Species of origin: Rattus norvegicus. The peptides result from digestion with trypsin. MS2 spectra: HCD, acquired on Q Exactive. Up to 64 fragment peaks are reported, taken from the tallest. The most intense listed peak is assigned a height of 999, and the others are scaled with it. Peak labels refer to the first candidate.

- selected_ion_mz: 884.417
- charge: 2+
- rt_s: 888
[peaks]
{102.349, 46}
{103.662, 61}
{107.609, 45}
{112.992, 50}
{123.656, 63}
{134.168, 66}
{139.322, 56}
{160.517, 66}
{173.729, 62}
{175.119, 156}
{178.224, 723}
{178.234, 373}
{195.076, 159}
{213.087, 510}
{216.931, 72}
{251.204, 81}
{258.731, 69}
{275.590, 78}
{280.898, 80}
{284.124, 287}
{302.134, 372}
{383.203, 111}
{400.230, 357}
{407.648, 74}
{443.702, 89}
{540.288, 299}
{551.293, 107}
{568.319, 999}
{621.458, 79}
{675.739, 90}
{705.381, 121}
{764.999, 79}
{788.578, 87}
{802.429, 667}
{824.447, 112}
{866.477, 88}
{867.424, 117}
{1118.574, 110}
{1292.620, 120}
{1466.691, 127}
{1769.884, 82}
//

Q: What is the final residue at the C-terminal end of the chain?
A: That is arginine (R).

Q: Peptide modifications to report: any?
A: Yes, the peptide is modified: acetylation on the N-terminus.

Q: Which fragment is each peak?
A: 568.319 (y_5+), 802.429 (y_7+), 213.087 (b_2-H2O+), 302.134 (b_3+), 400.230 (y_3+), 284.124 (b_3-H2O+), 175.119 (y_1+), 1466.691 (y_14+), 705.381 (y_6+), 1292.620 (y_12+), 383.203 (y_3-NH3+), 1118.574 (y_10+), 551.293 (y_5-NH3+)

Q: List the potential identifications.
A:
1. (+42.01)-STASSSSSQTPHPAPQR | confident, 99%

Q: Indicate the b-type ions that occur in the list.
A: b3.